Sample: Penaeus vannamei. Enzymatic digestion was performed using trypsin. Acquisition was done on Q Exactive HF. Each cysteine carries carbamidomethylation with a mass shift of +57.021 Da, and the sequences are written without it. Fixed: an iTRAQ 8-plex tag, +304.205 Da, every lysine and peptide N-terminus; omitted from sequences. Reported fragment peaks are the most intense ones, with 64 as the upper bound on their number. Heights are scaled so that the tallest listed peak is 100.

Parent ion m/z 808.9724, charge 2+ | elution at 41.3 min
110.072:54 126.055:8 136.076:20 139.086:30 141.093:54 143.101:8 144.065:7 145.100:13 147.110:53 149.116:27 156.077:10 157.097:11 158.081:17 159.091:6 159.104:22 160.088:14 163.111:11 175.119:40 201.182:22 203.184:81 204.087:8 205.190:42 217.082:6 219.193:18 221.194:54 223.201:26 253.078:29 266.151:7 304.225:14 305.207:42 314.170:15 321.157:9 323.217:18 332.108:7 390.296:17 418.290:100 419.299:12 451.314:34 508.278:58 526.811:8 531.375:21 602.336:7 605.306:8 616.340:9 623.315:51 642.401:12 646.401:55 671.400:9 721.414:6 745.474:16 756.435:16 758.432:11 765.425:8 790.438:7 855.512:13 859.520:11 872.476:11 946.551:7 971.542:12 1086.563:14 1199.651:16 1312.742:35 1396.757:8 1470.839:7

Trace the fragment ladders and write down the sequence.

The precursor, m/z 808.9724 with charge state 2+, has neutral mass 1615.930 Da.

Reading the y ions from the C-terminus, with water plus a proton (19.018) as the start:
y1 451.314: +432.296 = K(+304.21)
y3 671.400: +220.086 = a gap, perhaps G + Y
y4 758.432: +87.032 = S
y5 872.476: +114.044 = N
y6 971.542: +99.066 = V
y7 1086.563: +115.021 = D
y8 1199.651: +113.088 = L/I
Last y -> MH+ (whole peptide): 417.29 = L/I with the terminal +304.21

Beginning at a proton (1.007), read the b ions from the N-terminus:
b1 418.290: +417.283 = L/I with the terminal +304.21
b2 531.375: +113.085 = L/I
b3 646.401: +115.026 = D
b4 745.474: +99.073 = V
b5 859.520: +114.046 = N
b6 946.551: +87.031 = S
Remainder from the last b ion to MH+ minus water: 652.38 = a gap, not read here

Partial sequence: LLDVNS[220.086 Da]K. Each L may be isoleucine.

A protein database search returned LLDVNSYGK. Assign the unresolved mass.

220.086 Da is YG, whose residues add up to 220.085.
The whole peptide comes to 1615.939 Da, against 1615.930 measured.

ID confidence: 99%
Peaks accounted for:
- b1, 418.290
- b3, 646.401
- y1, 451.314
- b2, 531.375
- imm Y, 136.076
- a1, 390.296
- b4, 745.474
- y8, 1199.651
- y7, 1086.563
- y6, 971.542
- b5, 859.520
- y4, 758.432
- y5, 872.476
- y3, 671.400
- b6, 946.551